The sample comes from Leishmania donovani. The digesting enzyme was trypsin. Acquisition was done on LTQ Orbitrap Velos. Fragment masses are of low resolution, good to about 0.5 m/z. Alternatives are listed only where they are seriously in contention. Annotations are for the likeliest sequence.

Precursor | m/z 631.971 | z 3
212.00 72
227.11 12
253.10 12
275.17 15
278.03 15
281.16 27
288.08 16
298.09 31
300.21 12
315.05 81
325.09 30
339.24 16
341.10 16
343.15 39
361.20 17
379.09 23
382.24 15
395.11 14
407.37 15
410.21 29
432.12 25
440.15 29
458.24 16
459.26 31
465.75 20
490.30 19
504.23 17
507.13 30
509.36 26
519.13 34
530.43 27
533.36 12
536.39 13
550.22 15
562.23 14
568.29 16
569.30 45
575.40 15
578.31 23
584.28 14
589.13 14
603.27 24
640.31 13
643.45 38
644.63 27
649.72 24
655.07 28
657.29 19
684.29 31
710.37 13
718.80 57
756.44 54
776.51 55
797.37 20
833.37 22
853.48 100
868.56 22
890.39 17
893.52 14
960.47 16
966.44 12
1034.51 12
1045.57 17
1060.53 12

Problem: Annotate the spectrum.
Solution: b3-H2O = 212.00, b4-H2O = 325.09, b4 or y2-H2O = 343.15, y2 = 361.20, y3 = 432.12, b5-H2O = 440.15, b5 = 458.24, b6-H2O = 568.29, y4 = 569.30, b7-NH3 = 640.31, y10 2+ = 655.07, b7 = 657.29, y5 = 684.29, y11 2+ = 718.80, y12 2+ = 776.51, y6 = 797.37, y14 2+ = 868.56, y7 = 960.47

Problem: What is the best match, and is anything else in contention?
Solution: GTALDQAYNYLDHAWR (prob. 99%)

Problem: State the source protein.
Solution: GRAM domain containing protein, putative (CGC21_2565, A0A3S5H589), residues 265 to 280 (not unique: other genes encoding it, 1).

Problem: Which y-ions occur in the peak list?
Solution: y2, y3, y4, y5, y6, y7, y10, y11, y12 and y14.